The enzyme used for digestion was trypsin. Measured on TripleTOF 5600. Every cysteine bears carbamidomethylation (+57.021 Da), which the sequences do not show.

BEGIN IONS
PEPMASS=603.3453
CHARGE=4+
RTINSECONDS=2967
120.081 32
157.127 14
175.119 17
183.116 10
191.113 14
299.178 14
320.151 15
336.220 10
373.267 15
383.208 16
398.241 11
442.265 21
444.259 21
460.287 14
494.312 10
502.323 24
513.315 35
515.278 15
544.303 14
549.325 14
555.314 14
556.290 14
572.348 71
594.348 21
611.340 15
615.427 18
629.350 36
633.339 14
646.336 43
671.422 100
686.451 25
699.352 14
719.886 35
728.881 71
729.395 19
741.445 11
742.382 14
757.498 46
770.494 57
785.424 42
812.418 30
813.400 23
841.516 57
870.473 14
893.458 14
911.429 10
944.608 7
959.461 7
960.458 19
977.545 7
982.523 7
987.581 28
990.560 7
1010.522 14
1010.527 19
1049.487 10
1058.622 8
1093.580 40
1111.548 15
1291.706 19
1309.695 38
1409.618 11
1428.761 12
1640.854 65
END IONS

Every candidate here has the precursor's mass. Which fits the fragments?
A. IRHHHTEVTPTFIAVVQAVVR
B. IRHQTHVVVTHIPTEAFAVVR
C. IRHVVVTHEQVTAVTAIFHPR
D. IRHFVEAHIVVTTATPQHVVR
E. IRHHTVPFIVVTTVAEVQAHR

It's A: IRHHHTEVTPTFIAVVQAVVR. For the b and y ions, the match counts are 14 for A, 1 for B, 2 for C, 2 for D and 5 for E.

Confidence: 99%
Identified fragments: immonium F = 120.081; y1 = 175.119; y6²⁺ = 336.220; int. AVVQ = 398.241; b4 = 544.303; y5-NH3 = 555.314; b9²⁺ = 556.290; y5 = 572.348; b11-H2O²⁺ = 646.336; y6 = 671.422; b12²⁺ = 728.881; y14-H2O²⁺ = 741.445; y7 = 770.494; b13²⁺ = 785.424; b14-NH3²⁺ = 812.418; y8 = 841.516; b15²⁺ = 870.473; b7-H2O = 893.458; b8 = 1010.527; b9-H2O = 1093.580; b11 = 1309.695; b14 = 1640.854